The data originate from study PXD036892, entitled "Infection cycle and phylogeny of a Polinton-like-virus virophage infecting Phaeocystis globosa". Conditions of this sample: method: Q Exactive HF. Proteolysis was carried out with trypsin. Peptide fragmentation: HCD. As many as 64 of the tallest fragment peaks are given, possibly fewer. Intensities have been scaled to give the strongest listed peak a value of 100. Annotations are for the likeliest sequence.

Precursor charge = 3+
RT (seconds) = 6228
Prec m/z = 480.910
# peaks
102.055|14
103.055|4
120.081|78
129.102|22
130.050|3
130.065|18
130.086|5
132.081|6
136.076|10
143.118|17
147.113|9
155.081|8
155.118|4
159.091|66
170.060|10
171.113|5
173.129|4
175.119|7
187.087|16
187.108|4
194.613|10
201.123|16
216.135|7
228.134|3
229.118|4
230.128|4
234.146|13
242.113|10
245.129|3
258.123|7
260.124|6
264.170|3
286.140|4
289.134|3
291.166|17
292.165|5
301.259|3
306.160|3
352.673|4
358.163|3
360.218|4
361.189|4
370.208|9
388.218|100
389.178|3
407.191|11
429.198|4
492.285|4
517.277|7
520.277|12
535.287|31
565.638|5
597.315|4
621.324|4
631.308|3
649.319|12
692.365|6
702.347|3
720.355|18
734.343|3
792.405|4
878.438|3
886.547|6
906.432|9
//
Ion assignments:
y1	147.113
y2	234.146
y3	291.166
y4	388.218
y4++	194.613
y5	535.287
y6++	361.189
y7	792.405
b2	292.165
b3	407.191
b4	520.277
b5	649.319
b6	720.355
b7	906.432
y1-H2O	129.102
y1-NH3	130.086
y2-H2O	216.135
y4-H2O	370.208
y5-H2O	517.277
y6-NH3++	352.673
b3-H2O	389.178
b5-H2O	631.308
b6-H2O	702.347
a2	264.170
a5	621.324
a7	878.438
PG internal	155.081
DL-CO internal	201.123
DL internal	229.118
AW-CO internal	230.128
PGS internal	242.113
FP internal	245.129
AW internal	258.123
DLE internal	358.163
DLEA internal	429.198
immonium E	102.055
immonium F	120.081
immonium Y	136.076
immonium W	159.091
Best match: KYDLEAWFPGSK (prob. 0.99)
Theoretical neutral mass: 1439.7085 Da; Protein match: serine--tRNA ligase (PANT1444_LOCUS15412, A0A7S0F1D6)